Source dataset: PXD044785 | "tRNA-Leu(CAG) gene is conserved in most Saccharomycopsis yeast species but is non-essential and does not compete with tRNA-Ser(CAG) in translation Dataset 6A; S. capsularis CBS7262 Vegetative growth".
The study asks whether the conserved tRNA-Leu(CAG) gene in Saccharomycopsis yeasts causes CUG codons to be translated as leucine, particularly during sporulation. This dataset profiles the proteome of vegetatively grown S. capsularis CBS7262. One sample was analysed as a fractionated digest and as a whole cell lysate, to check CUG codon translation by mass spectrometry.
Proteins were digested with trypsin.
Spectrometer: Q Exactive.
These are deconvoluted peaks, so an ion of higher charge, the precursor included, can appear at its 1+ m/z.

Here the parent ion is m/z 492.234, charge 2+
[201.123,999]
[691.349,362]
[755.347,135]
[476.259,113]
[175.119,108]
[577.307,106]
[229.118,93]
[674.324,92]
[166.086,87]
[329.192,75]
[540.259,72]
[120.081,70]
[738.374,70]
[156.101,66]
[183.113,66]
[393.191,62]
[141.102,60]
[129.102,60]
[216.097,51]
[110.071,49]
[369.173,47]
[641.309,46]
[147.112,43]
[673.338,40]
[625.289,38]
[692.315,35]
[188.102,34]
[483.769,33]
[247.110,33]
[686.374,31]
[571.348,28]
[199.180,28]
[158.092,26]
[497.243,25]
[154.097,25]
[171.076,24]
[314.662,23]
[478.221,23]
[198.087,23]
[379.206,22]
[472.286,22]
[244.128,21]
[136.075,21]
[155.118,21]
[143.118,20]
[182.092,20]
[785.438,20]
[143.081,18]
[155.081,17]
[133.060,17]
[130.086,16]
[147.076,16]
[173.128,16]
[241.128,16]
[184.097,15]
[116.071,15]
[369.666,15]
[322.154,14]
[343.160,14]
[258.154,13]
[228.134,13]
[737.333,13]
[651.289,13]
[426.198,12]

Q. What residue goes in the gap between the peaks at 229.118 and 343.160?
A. It works out to 114.042, which fits asparagine (N) (residue mass 114.043).

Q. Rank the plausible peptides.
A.
- DINTFAM[Oxidation]R: secure

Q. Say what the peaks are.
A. [(120.081, "immonium F"), (158.092, "y1-NH3"), (175.119, "y1"), (188.102, "int. NT-CO"), (198.087, "int. NT-H2O"), (201.123, "a2"), (216.097, "int. NT"), (228.134, "int. IN"), (229.118, "b2"), (258.154, "y2-CH4SO"), (322.154, "y2"), (329.192, "y3-CH4SO"), (343.160, "b3"), (369.173, "y6-H2O++"), (369.666, "y6-NH3++"), (393.191, "y3"), (426.198, "b4-H2O"), (476.259, "y4-CH4SO"), (540.259, "y4"), (577.307, "y5-CH4SO"), (641.309, "y5"), (691.349, "y6-CH4SO"), (737.333, "y6-H2O"), (755.347, "y6")]

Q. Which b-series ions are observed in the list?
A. b2 and b3.

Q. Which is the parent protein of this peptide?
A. Nucleolar protein 56 (DASC09_020880, A0AAV5QJ14, Saccharomycopsis crataegensis), residues 186 to 193.

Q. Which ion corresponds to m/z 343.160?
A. The peak at m/z 343.160 is b3: the first 3 residues (DIN), charge 1+.